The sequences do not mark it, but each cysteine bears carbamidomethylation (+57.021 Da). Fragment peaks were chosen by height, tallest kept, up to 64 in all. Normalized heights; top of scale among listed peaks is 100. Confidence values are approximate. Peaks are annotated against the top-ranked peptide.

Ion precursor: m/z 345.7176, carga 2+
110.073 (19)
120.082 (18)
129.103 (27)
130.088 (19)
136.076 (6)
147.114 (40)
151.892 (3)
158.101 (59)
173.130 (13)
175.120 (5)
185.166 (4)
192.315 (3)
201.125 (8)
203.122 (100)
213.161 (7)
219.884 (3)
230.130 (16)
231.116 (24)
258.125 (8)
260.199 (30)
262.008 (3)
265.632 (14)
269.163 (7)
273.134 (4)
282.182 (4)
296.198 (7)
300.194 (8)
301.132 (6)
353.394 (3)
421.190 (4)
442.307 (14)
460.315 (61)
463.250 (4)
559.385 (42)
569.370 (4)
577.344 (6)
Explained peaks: a2 (203.12); y4 (460.32); y5 (559.39); y1 (147.11); y2 (260.20); y1-H2O (129.10); b2 (231.12); y1-NH3 (130.09); y4-H2O (442.31); int LS-CO (173.13); int LS (201.13); int VLS (300.19); int VL (213.16); int VL-CO (185.17); int VLS-H2O (282.18)
Peptide candidates:
1. MVLSLK, 0.45
2. MVISLK, 0.45
The I/L forms fit the peaks equally well.

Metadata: Taxon: Homo sapiens. Protease for the digest: trypsin. The data were collected using HCD fragmentation.